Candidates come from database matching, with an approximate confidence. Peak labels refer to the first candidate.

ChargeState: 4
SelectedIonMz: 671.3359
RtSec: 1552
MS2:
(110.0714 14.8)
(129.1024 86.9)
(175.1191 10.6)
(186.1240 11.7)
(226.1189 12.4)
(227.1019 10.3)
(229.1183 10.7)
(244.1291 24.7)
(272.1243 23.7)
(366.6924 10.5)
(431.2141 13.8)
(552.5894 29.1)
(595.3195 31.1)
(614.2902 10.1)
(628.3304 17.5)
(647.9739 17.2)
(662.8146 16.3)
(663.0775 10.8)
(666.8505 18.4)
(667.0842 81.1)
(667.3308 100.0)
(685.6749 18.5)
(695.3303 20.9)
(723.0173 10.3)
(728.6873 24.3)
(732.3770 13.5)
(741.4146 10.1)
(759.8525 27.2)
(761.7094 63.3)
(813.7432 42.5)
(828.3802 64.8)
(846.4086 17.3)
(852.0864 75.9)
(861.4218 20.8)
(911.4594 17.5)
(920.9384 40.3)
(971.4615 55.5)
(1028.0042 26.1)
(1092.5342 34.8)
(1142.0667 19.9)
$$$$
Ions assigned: p-NH3 4+ M+1 at 667.3308 | p-NH3 4+ at 667.0842 | y(22) 3+ at 852.0864 | y(13) 2+ at 828.3802 | y(19) 3+ at 761.7094 | y(16) 2+ at 971.4615 | y(21) 3+ at 813.7432 | y(15) 2+ at 920.9384 | y(18) 2+ at 1092.5342 | y(5) at 595.3195 | y(13) 3+ at 552.5894 | y(12) 2+ at 759.8525 | y(17) 2+ at 1028.0042 | b(2) at 244.1291 | y(18) 3+ at 728.6873 | internal-DGV at 272.1243 | y(11) 2+ at 695.3303 | y(7) at 861.4218 | y(19) 2+ at 1142.0667 | y(17) 3+ at 685.6749 | b(16) 2+ at 911.4594 | b(6) at 628.3304 | y(16) 3+ at 647.9739 | imm(H) at 110.0714 | y(7) 2+ at 431.2141 | y(6) at 732.3770 | b(2)-H2O at 226.1189 | internal-GK at 186.1240 | internal-VE at 229.1183 | y(1) at 175.1191 | y(6) 2+ at 366.6924 | b(2)-NH3 at 227.1019 | b(7) at 741.4146 | y(15) 3+ at 614.2902
ID: KDGVVEITGKHEERQDEHGYISR 0.99
Elemental formula: C113H180N36O40
Calculated mass: 2681.3158 Da
Explained intensity: 86%
Backbone bonds with an ion: 14 of 22
Protein match: Heat shock protein beta-1 (HSPB1, P04792)

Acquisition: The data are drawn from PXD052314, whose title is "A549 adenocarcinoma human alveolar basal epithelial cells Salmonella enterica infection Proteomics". Species in the dataset: Escherichia coli and Homo sapiens. The sample: strain: A549; material: cells. Protease: none. Acquisition details: instrument Orbitrap Exploris 480, fragmentation HCD.